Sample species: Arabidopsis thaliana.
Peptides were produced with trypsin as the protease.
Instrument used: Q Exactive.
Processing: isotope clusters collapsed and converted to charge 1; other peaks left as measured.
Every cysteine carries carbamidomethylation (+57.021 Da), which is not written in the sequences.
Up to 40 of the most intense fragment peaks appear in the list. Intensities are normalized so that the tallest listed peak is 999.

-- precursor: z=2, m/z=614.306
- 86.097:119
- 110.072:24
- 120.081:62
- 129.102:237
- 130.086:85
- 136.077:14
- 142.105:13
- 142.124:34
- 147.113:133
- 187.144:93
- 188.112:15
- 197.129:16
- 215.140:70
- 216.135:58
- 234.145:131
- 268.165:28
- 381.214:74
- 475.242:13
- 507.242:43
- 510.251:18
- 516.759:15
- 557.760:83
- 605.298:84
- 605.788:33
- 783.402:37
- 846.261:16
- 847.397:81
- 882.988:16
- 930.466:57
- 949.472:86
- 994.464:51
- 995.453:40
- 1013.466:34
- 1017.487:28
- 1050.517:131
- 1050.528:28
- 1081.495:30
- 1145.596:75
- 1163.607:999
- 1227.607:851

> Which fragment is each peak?
1227.607 is prec | 129.102 is y1-H2O | 147.113 is y1 | 234.145 is y2 | 1050.517 is y9-CH4SO | 86.097 is imm L/I | 187.144 is a2 | 949.472 is y8-CH4SO | 130.086 is y1-NH3 | 605.298 is prec-H2O^2+ | 557.760 is y9^2+ | 847.397 is b7 | 381.214 is y3 | 215.140 is b2 | 120.081 is imm F | 216.135 is y2-H2O | 930.466 is b8-CH4SO | 994.464 is b8 | 507.242 is y8^2+ | 995.453 is y8-H2O | 783.402 is b7-CH4SO | 1013.466 is y8 | 605.788 is prec-NH3^2+ | 1081.495 is b9 | 268.165 is b3-H2O | 510.251 is y4 | 197.129 is b2-H2O | 475.242 is y8-CH4SO^2+

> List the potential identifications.
LTAM[Oxidation]REEFSK
Match probability: 99%
Lower-ranked matches: none

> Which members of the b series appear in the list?
b2, b7, b8 and b9.